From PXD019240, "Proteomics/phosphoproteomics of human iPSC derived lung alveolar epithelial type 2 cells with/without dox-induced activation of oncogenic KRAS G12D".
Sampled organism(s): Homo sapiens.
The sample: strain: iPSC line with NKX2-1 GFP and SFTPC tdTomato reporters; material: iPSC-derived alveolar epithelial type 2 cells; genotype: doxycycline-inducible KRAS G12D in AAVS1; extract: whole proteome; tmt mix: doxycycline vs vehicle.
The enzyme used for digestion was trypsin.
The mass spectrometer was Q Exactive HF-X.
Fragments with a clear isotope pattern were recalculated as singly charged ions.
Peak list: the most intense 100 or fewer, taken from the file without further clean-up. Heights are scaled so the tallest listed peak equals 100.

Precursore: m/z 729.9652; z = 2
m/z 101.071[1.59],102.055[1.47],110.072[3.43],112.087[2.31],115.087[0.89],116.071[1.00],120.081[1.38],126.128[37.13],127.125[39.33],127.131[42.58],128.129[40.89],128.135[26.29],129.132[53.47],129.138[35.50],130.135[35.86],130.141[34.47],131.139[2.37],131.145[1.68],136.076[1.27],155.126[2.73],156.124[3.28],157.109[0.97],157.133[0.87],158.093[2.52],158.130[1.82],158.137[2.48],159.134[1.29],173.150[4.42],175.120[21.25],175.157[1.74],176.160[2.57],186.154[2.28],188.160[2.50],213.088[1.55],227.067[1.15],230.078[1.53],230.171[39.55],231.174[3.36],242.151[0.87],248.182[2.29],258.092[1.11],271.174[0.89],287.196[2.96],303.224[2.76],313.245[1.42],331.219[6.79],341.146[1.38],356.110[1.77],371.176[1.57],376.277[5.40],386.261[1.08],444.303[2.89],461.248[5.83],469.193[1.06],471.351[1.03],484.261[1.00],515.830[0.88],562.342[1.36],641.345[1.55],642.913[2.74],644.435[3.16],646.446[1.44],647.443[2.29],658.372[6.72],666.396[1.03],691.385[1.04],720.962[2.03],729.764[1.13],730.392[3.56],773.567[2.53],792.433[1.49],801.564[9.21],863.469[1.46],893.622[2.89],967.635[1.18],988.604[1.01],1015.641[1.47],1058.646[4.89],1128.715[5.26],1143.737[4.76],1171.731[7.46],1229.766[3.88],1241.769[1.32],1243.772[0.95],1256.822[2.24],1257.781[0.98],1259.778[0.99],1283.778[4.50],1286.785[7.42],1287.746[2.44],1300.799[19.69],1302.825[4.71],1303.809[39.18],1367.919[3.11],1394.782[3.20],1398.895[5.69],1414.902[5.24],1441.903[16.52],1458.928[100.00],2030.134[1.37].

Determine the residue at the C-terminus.
Arginine (R)

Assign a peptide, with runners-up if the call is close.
{"[+229.1629]-TLK[+229.1629]PC[+57.0215]LLR": "98%"}

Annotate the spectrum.
1458.928 = precursor | 129.132 = reporter | 127.131 = reporter | 128.129 = reporter | 230.171 = whole tag | 127.125 = reporter | 126.128 = reporter | 130.135 = reporter | 129.138 = reporter | 130.141 = reporter | 128.135 = reporter | 175.120 = y1 | 801.564 = b3 | 1171.731 = b6 | 331.219 = b1 | 658.372 = y5 | 1128.715 = y7 | 1058.646 = b5 | 1143.737 = a6 | 231.174 = whole tag iso1 | 444.303 = b2 | 303.224 = a1 | 642.913 = b7²⁺ | 773.567 = a3 | 158.093 = y1-NH3 | 131.139 = reporter | 112.087 = imm(R-NH3) | 720.962 = precursor-H2O²⁺ | 131.145 = reporter | 641.345 = y5-NH3 | 157.109 = y1-H2O | 271.174 = y2-NH3

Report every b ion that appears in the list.
b1, b2, b3, b5, b6 and b7.

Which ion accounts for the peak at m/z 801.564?
The identity of the m/z 801.564 peak is b3: the first 3 residues (TLK), charge 1+.

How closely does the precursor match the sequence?
We calculate m/z 729.9652, so the error is 0.0 ppm.

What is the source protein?
DNA fragmentation factor subunit alpha (DFFA, O00273), residues 17 to 24.